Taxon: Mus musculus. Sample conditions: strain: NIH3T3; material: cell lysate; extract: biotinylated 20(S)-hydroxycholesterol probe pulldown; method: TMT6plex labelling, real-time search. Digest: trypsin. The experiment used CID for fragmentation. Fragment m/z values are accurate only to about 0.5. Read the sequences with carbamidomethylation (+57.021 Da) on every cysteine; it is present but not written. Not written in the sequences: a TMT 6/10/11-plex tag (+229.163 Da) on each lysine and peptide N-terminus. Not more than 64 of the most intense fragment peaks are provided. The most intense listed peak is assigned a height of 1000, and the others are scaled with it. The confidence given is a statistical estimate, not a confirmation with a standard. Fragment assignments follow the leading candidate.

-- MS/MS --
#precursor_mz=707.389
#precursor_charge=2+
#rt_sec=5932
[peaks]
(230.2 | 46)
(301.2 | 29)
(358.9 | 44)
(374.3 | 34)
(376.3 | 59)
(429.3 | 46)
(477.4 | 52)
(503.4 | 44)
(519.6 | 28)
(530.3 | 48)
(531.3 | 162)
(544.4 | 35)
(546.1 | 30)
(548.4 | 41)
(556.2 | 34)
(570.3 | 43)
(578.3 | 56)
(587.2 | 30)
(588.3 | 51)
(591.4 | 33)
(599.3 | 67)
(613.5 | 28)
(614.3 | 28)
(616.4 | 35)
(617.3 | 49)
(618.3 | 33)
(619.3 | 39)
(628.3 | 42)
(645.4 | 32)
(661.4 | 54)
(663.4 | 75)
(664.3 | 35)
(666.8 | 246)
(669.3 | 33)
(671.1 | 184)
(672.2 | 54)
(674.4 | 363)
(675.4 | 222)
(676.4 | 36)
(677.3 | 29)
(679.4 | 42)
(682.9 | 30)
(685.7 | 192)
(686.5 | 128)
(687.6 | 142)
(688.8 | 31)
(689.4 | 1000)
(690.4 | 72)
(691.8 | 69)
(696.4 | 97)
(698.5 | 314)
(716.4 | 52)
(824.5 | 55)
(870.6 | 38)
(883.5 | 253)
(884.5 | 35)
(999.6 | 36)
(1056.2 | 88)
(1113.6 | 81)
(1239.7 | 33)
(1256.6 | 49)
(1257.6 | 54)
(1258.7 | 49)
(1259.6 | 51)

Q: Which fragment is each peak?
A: {"y6": 689.4, "y8": 883.5, "y10": 1113.6, "b1": 301.2, "b3": 531.3, "b6": 824.5, "b10": 1239.7, "a2": 374.3, "a3": 503.4, "precursor-H2O++": 698.5, "y6 isotope": 690.4, "y8 isotope": 884.5}

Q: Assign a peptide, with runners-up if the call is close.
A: ATEPPVWTGAR (confidence 90%)

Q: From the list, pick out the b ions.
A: b1, b3, b6 and b10.

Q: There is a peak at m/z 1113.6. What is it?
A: The signal at m/z 1113.6 corresponds to y10, namely the last 10 residues (TEPPVWTGAR), charge 1+.

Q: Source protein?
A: Serine/threonine-protein phosphatase PGAM5, mitochondrial (Pgam5, A1A4A7), residues 44 to 54.